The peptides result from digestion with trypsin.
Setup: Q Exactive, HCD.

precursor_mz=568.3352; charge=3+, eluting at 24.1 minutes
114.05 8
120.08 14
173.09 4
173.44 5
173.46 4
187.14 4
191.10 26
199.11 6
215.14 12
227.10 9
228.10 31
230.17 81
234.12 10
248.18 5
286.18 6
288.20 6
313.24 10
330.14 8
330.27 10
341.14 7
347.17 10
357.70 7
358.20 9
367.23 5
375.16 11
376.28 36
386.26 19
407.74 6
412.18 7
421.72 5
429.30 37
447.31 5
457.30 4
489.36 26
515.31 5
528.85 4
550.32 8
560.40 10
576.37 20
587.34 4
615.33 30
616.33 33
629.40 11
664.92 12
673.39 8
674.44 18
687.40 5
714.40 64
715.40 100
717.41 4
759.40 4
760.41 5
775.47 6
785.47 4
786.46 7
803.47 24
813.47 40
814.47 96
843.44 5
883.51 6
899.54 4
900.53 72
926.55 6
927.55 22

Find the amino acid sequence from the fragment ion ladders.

The precursor is at m/z 568.3352, its charge is 3+, and its neutral mass is 1701.984 Da.

y series read C-terminus first; origin at water plus a proton (19.018):
y1 376.28: +357.26 = K(+229.16)
y2 489.36: +113.08 = L/I
y3 560.40: +71.04 = A
y4 674.44: +114.04 = N
y6 900.53: +226.09 = possibly E + P
Difference between MH+ and the last y ion: 802.46 = unidentified residues

From a start of one proton (1.007), the b ions read from the N-terminal end:
b1 114.05: +113.04 = A with the terminal +42.01
b2 228.10: +114.05 = N
b3 375.16: +147.06 = F

Across the two ladders, b 375.16 to the complement of y 900.53: 428.31 = possibly A + K(+229.16)

What the steps support is [Acetyl]-ANF[428.31 Da][226.09 Da]NALK[TMT6plex]; they leave the rest open. Mass does not tell L from I, so L stands for either.

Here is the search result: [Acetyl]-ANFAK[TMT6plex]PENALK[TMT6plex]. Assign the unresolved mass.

AK[TMT6plex] weighs 428.295, for the gap of 428.31.
PE weighs 226.095, for the gap of 226.09.
Peptide mass: 1701.982 Da (calculated).

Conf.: confident, 99%
Peak annotations: 376.28 y1+; 489.36 y2+; 560.40 y3+; 674.44 y4+; 900.53 y6+; 629.40 y7++; 664.92 y8++; 114.05 b1+; 228.10 b2+; 375.16 b3+; 785.47 y5-H2O+; 786.46 y5-NH3+; 883.51 y6-NH3+; 347.17 a3+; 341.14 internal PEN; 412.18 internal PENA; 576.37 internal FAK[TMT6plex]; 120.08 immonium F; 230.17 intact tag